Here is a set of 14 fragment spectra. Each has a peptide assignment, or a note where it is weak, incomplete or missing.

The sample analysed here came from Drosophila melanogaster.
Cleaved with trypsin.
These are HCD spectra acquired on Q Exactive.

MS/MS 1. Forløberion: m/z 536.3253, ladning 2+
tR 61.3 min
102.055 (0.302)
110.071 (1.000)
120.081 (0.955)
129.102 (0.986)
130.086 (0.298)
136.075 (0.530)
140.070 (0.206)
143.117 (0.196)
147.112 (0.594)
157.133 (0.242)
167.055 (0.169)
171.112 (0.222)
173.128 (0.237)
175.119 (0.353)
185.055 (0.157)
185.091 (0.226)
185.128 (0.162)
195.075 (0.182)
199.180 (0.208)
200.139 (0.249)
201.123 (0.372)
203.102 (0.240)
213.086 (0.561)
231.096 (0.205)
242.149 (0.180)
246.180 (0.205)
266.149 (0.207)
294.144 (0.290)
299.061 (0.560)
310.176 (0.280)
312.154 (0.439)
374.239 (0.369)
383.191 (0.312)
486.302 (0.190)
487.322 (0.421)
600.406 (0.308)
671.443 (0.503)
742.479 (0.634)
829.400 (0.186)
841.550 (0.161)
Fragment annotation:
147.112  y1 +K
246.180  y2 +V
374.239  y4 +GA
487.322  y5 +L
600.406  y6 +I
671.443  y7 +A
742.479  y8 +A
841.550  y9 +V
231.096  b2 +ET
129.102  y1-18
130.086  y1-17
213.086  b2-18
312.154  b3-18
383.191  b4-18
102.055  a1
203.102  a2
242.149  int(VAA)
Proposed sequence: ETVAAILGAVK
Assignment confidence: 0.99
Modified residues: none
Calculated mass: 1070.6336 Da
Precursor mass error: +2.3 ppm
Cleavages seen: 8 of 10
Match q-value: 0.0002
From protein: Nucleosome-remodeling factor subunit NURF301 (E(bx), Q9W0T1)
Organism: Drosophila melanogaster
Stretches of unproven order: E1-T2, G8-A9

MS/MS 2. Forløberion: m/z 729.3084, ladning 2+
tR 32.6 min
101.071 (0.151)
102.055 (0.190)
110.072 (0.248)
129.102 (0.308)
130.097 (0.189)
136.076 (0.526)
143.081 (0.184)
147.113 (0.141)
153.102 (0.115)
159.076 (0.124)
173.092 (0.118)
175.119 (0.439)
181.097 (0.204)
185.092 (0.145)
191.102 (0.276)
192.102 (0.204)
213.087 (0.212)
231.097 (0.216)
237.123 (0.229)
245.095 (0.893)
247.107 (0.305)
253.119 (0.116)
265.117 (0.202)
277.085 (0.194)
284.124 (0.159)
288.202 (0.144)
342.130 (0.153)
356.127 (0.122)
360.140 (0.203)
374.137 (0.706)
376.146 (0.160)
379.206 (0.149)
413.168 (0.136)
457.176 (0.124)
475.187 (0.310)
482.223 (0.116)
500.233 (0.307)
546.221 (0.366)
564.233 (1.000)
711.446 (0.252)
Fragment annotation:
191.102  y2 +TA
564.233  y5 +PM(+15.99)E
265.117  b2 +YT
173.092  y2-18
500.233  y5-64
546.221  y5-18
247.107  b2-18
376.146  b3-18
237.123  a2
342.130  int(TEE-18)
356.127  int(PM(+15.99)E-18)
360.140  int(TEE)
374.137  int(PM(+15.99)E)
475.187  int(PM(+15.99)ET)
101.071  immonium Q
102.055  immonium E
136.076  immonium Y
Proposed sequence: YTEETAAQPM(+15.99)ETA
Assignment confidence: 0.90
Modified residues: oxidation on M10
Calculated mass: 1456.6028 Da
Precursor mass error: -0.4 ppm
Cleavages seen: 3 of 12
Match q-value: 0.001
From protein: GEO07453p1 (RpL26, Q9VVU2)
Organism: Drosophila melanogaster
Stretches of unproven order: Y1-T2, E3-Q8, P9-E11, T12-A13

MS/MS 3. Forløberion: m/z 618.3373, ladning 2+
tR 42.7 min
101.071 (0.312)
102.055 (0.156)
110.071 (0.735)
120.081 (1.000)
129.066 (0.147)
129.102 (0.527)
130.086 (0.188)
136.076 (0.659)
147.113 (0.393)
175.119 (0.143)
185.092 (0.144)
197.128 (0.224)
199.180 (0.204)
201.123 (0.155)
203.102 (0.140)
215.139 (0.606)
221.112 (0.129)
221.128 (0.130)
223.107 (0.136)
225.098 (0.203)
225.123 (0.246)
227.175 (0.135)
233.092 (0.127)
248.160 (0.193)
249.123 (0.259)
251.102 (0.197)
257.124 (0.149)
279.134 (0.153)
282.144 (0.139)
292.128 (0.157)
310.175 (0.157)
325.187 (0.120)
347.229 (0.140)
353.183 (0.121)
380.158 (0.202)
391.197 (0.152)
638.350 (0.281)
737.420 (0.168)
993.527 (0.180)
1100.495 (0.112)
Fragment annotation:
147.113  y1 +K
248.160  y2 +T
347.229  y3 +V
638.350  y5 +YQ
737.420  y6 +V
993.527  y9 +GAQ
129.102  y1-18
130.086  y1-17
225.123  b2-18
282.144  b3-18
353.183  b4-18
102.055  a1
215.139  a2
257.124  int(GAQ)
391.197  int(QVY)
101.071  immonium Q
136.076  immonium Y
Proposed sequence: ELGAQVYQVTK
Assignment confidence: 0.99
Modified residues: none
Calculated mass: 1234.6558 Da
Precursor mass error: +3.5 ppm
Cleavages seen: 6 of 10
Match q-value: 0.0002
From protein: RNA helicase (Rs1, Q7JQN4)
Organism: Drosophila melanogaster
Stretches of unproven order: E1-L2, G3-Q5, Y7-Q8

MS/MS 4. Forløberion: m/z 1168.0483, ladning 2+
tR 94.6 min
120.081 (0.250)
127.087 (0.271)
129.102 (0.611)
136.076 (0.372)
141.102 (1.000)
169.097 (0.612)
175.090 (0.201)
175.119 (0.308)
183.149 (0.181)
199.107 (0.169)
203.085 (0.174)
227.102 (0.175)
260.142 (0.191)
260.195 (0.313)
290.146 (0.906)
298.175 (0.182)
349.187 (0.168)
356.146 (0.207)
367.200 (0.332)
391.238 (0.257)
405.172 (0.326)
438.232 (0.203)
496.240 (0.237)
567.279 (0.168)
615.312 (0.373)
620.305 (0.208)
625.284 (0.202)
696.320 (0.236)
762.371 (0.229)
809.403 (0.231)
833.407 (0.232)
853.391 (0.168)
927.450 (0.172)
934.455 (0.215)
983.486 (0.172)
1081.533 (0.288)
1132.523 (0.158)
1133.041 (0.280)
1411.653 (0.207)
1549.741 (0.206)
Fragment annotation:
260.195  y2 +KI
391.238  y3 +M
620.305  y5 +ND
983.486  y8 +SYI
1411.653  y12
1132.523  y20^2
169.097  b2 +AP
367.200  b4 +PT
438.232  b5 +A
567.279  b6 +E
696.320  b7 +E
809.403  b8 +L
349.187  b4-18
141.102  a2
199.107  int(PT)
260.142  int(MK)
496.240  int(PPTAE)
625.284  int(PPTAEE)
136.076  immonium Y
Proposed sequence: APPTAEELDAELDSYINDMKI
Assignment confidence: 0.90
Modified residues: none
Calculated mass: 2334.0937 Da
Precursor mass error: -5.0 ppm
Cleavages seen: 12 of 20
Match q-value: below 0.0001
From protein: LD24793p (Ref1, Q9V3E7)
Organism: Drosophila melanogaster
Stretches of unproven order: P3-T4, A10-D13, S14-I16, N17-D18, K20-I21

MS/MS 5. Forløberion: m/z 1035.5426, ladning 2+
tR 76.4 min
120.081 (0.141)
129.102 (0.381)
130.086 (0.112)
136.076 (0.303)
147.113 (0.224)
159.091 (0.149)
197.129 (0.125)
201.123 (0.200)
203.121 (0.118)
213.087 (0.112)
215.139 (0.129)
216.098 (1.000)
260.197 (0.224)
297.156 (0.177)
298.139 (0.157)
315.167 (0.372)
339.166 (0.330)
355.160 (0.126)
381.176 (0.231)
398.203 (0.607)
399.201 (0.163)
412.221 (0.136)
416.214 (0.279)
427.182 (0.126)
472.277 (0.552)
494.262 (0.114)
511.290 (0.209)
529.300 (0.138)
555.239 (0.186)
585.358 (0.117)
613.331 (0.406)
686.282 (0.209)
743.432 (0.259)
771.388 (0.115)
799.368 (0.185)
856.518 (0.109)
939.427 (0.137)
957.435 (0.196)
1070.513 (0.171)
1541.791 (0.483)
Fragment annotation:
147.113  y1 +K
260.197  y2 +I
472.277  y4 +PD
585.358  y5 +L
743.432  y7 +SA
856.518  y8 +I
1541.791  y14
216.098  b2 +TN
315.167  b3 +V
416.214  b4 +T
529.300  b5 +L
129.102  y1-18
130.086  y1-17
297.156  b3-18
298.139  b3-17
398.203  b4-18
511.290  b5-18
197.129  int(TL-18)
201.123  int(VT)
213.087  int(PD)
215.139  int(TL)
427.182  int(PAEE)
555.239  int(PAEEQ)
686.282  int(PAEEQM)
Proposed sequence: TNVTLPAEEQMISALPDIK
Assignment confidence: 0.99
Modified residues: none
Calculated mass: 2069.0715 Da
Precursor mass error: -0.4 ppm
Cleavages seen: 10 of 18
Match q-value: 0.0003
From protein: Probable protein phosphatase CG10417 (CG10417, Q7K4Q5)
Organism: Drosophila melanogaster
Stretches of unproven order: T1-N2, P6-M11, S13-A14, P16-D17

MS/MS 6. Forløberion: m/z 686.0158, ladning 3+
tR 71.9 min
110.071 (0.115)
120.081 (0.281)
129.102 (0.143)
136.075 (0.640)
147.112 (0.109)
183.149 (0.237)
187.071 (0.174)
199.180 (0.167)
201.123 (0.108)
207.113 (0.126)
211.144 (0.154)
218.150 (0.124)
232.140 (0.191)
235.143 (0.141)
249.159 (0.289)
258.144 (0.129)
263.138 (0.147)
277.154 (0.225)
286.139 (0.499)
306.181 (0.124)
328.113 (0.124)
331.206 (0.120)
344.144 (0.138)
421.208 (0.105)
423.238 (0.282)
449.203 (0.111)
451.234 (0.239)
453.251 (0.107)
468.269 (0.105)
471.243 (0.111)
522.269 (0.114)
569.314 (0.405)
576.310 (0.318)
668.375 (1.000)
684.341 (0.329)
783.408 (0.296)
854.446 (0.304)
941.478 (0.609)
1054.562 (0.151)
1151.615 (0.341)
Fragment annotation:
232.140  y2 +GR
331.206  y3 +V
468.269  y4 +H
569.314  y5 +T
684.341  y6 +D
783.408  y7 +V
854.446  y8 +A
941.478  y9 +S
471.243  y9^2
1054.562  y10 +L
1151.615  y11 +P
576.310  y11^2
187.071  b2 +AD
286.139  b3 +V
449.203  b4 +Y
258.144  a3
421.208  a4
183.149  int(PL-28)
201.123  int(LS)
211.144  int(PL)
235.143  int(VY-28)
249.159  int(YL-28)
263.138  int(VY)
277.154  int(YL)
328.113  int(DDP)
344.144  int(LDD)
110.071  immonium H
136.075  immonium Y
Proposed sequence: ADVYLLDDPLSAVDTHVGR
Assignment confidence: 0.99
Modified residues: none
Calculated mass: 2055.0273 Da
Precursor mass error: -0.8 ppm
Cleavages seen: 13 of 18
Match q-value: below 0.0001
Stretches of unproven order: A1-D2, L5-D8, G18-R19

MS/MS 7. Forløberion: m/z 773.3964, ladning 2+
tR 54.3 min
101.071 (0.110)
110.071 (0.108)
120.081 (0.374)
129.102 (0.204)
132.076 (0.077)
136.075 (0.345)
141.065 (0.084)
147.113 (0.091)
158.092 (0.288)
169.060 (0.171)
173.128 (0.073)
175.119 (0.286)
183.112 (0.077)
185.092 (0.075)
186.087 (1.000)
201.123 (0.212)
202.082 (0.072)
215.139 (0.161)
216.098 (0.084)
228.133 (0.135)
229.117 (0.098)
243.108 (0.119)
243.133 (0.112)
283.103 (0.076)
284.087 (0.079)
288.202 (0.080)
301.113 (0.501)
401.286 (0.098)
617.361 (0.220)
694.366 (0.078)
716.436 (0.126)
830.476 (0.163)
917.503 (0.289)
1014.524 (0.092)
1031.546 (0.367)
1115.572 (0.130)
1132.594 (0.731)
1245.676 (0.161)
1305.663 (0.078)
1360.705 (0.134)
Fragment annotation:
175.119  y1 +R
288.202  y2 +L
401.286  y3 +I
617.361  y5 +SE
716.436  y6 +V
830.476  y7 +N
917.503  y8 +S
1031.546  y9 +N
1132.594  y10 +T
1245.676  y11 +I
1360.705  y12 +D
186.087  b2 +NA
301.113  b3 +D
1014.524  y9-17
1115.572  y10-17
169.060  b2-17
283.103  b3-18
284.087  b3-17
158.092  a2
201.123  int(DI-28)
202.082  int(NS)
215.139  int(IT)
216.098  int(TN)
229.117  int(DI)
243.133  int(EI)
Proposed sequence: NADITNSNVSEILR
Assignment confidence: 0.99
Modified residues: none
Calculated mass: 1544.7794 Da
Precursor mass error: -0.8 ppm
Cleavages seen: 11 of 13
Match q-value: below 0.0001
From protein: Toutatis, isoform E (tou, A8DYA3)
Organism: Drosophila melanogaster
Stretches of unproven order: N1-A2, S10-E11

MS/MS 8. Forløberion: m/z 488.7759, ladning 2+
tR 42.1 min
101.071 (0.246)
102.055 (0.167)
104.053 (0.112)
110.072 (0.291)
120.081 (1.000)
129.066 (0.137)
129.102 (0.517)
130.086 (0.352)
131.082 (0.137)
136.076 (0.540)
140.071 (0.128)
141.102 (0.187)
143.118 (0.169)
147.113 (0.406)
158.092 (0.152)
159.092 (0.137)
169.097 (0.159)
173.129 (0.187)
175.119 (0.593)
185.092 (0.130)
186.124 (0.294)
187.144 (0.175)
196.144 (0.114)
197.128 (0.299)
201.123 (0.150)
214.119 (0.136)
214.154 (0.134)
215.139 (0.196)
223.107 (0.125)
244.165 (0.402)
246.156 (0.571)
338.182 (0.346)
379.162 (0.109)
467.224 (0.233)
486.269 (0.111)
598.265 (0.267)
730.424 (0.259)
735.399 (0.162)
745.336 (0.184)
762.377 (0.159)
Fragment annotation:
147.113  y1 +K
244.165  y2 +P
735.399  y6
129.102  y1-18
130.086  y1-17
101.071  a1
214.154  a2
379.162  int(SYQ)
136.076  immonium Y
Proposed sequence: QISYQLPK
Assignment confidence: 0.90
Modified residues: none
Calculated mass: 975.5389 Da
Precursor mass error: -1.7 ppm
Cleavages seen: 3 of 7
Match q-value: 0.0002
From protein: Limpet, isoform P (Lmpt, M9PFX9)
Organism: Drosophila melanogaster
Stretches of unproven order: Q1-I2, S3-L6

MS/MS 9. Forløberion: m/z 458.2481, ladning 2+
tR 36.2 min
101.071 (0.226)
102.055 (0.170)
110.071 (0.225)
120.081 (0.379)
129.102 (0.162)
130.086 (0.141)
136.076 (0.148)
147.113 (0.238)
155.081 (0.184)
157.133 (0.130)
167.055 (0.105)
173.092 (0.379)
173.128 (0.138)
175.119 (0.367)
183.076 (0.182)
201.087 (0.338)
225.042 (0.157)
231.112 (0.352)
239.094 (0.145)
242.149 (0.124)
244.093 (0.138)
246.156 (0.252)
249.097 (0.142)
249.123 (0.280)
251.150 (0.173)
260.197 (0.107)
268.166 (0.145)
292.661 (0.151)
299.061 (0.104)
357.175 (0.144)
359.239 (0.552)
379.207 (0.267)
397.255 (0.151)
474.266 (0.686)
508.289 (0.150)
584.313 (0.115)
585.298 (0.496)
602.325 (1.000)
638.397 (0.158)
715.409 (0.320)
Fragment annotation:
175.119  y1 +R
246.156  y2 +A
359.239  y3 +L
474.266  y4 +D
602.325  y5 +Q
715.409  y6 +I
201.087  b2 +EA
584.313  y5-18
585.298  y5-17
292.661  y5-18^2
183.076  b2-18
102.055  a1
173.092  a2
242.149  int(IQ)
244.093  int(QD)
357.175  int(IQD)
101.071  immonium Q
Proposed sequence: EAIQDLAR
Assignment confidence: 0.99
Modified residues: none
Calculated mass: 914.4821 Da
Precursor mass error: -0.5 ppm
Cleavages seen: 6 of 7
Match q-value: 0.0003
Stretches of unproven order: E1-A2

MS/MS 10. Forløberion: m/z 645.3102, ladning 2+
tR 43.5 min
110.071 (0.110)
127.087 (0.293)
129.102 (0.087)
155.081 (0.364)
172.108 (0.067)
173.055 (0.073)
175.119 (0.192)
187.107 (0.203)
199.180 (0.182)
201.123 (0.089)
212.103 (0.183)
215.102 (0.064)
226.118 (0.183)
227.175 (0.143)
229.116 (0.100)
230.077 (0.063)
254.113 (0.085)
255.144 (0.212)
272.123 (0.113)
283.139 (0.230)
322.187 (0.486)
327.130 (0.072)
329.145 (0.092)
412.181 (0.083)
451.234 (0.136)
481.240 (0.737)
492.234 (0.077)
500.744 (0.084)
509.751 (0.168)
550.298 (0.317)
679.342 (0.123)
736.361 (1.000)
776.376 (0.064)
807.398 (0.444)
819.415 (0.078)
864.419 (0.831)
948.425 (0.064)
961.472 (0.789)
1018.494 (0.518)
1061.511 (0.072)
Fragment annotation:
175.119  y1 +R
322.187  y2 +F
451.234  y3 +E
550.298  y4 +V
679.342  y5 +E
736.361  y6 +G
807.398  y7 +A
864.419  y8 +G
961.472  y9 +P
481.240  y9^2
1018.494  y10 +G
509.751  y10^2
173.055  b2 +GD
272.123  b3 +V
329.145  b4 +G
500.744  y10-18^2
254.113  b3-18
127.087  int(GP-28)
155.081  int(GP)
187.107  int(DV-28)
201.123  int(EV-28)
212.103  int(GPG)
215.102  int(DV)
226.118  int(PGA)
229.116  int(EV)
283.139  int(GPGA)
412.181  int(PGAGE)
Proposed sequence: GDVGPGAGEVEFR
Assignment confidence: 0.99
Modified residues: none
Calculated mass: 1288.6048 Da
Precursor mass error: +0.8 ppm
Cleavages seen: 11 of 12
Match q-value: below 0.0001
Stretches of unproven order: G1-D2

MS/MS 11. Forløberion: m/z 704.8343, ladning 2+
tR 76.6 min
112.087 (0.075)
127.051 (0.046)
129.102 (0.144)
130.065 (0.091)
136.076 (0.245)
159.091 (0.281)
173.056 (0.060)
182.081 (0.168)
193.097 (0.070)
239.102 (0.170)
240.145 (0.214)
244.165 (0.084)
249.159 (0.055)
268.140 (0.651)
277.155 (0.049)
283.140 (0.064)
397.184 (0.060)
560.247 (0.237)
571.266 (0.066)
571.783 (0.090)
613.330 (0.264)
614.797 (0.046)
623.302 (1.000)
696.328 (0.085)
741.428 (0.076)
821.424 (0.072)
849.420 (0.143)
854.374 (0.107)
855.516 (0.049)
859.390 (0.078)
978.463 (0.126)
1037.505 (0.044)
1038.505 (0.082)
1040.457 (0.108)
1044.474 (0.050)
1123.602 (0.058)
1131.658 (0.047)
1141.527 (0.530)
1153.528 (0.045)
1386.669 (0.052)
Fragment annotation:
849.420  y7
1141.527  y9 +EY
571.266  y9^2
268.140  b2 +(-17.03)-QR
397.184  b3 +E
560.247  b4 +Y
240.145  a2
696.328  parent-17^2
112.087  immonium R-17
136.076  immonium Y
Proposed sequence: (-17.03)-QREYEKAAQM(+15.99)R
Assignment confidence: 0.90
Modified residues: cyclisation to pyroglutamate on the N-terminus and oxidation on M10
Calculated mass: 1407.6565 Da
Precursor mass error: -1.7 ppm
Cleavages seen: 3 of 10
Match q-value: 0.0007
From protein: RE72291p (GM130, Q8IGK8)
Organism: Drosophila melanogaster
Stretches of unproven order: Q1-R2, E5-R11

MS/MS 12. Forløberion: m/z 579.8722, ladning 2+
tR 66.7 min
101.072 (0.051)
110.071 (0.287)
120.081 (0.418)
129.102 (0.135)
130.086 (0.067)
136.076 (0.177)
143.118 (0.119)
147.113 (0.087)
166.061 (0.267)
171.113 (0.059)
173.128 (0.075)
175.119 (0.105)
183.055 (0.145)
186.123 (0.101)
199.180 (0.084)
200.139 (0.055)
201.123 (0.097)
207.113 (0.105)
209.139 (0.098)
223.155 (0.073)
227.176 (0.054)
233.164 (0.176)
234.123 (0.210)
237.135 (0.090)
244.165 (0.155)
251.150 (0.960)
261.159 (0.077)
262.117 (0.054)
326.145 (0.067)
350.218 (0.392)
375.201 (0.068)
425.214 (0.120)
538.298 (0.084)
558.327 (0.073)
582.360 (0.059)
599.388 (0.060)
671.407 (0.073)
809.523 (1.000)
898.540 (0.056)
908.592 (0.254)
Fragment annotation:
175.119  y1 +R
599.388  y5
809.523  y7 +PI
908.592  y8 +V
251.150  b2 +IH
350.218  b3 +V
582.360  y5-17
223.155  a2
199.180  int(IL-28)
209.139  int(HV-28)
227.176  int(IL)
237.135  int(HV)
110.071  immonium H
Proposed sequence: IHVPIPTILR
Assignment confidence: 0.90
Modified residues: none
Calculated mass: 1157.7285 Da
Precursor mass error: +1.2 ppm
Cleavages seen: 4 of 9
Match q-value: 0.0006
From protein: Large ribosomal subunit protein uL14m (mRpL14, Q9W4Z2)
Organism: Drosophila melanogaster
Stretches of unproven order: I1-H2, P4-I5, P6-L9

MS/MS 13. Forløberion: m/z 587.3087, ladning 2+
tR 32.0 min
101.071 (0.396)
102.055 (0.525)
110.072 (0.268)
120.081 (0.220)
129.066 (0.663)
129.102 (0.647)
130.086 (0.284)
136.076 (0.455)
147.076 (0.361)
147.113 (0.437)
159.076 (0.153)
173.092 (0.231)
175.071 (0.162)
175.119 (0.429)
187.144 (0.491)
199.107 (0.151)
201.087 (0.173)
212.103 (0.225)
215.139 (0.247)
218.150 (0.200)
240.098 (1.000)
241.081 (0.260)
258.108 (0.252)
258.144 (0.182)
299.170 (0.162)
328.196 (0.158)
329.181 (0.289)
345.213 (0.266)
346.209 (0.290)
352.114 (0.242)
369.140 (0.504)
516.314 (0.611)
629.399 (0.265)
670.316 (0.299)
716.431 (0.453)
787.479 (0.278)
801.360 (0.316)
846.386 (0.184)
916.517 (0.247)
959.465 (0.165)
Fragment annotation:
175.119  y1 +R
846.386  y7
959.465  y8 +L
215.139  b2 +TI
187.144  a2
110.072  immonium H
136.076  immonium Y
Proposed sequence: TILAADNHYR
Assignment confidence: 0.55
Runners-up: QELADKENVK 0.10

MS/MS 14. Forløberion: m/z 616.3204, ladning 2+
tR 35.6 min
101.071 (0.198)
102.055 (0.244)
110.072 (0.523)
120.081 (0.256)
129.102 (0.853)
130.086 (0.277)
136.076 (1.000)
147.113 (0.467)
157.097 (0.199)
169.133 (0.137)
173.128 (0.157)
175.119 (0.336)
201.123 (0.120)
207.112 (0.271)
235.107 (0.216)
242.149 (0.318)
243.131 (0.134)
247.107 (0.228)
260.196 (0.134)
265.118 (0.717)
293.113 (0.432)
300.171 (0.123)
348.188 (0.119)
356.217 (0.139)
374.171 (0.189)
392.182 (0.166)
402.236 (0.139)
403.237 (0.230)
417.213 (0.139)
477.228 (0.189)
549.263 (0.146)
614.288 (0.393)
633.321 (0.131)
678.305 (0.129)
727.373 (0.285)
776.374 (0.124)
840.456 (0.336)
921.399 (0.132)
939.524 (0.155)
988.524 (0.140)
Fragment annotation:
147.113  y1 +K
348.188  y3 +NS
477.228  y4 +E
614.288  y5 +H
727.373  y6 +L
840.456  y7 +L
939.524  y8 +V
293.113  b2 +EY
392.182  b3 +V
129.102  y1-18
130.086  y1-17
374.171  b3-18
102.055  a1
265.118  a2
110.072  immonium H
136.076  immonium Y
Proposed sequence: EYVLLHENSK
Assignment confidence: 0.99
Modified residues: none
Calculated mass: 1230.6245 Da
Precursor mass error: +1.5 ppm
Cleavages seen: 7 of 9
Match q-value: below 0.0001
From protein: RE68879p (Dmel\CG17168, Q9W5Q1)
Organism: Drosophila melanogaster
Stretches of unproven order: E1-Y2, N8-S9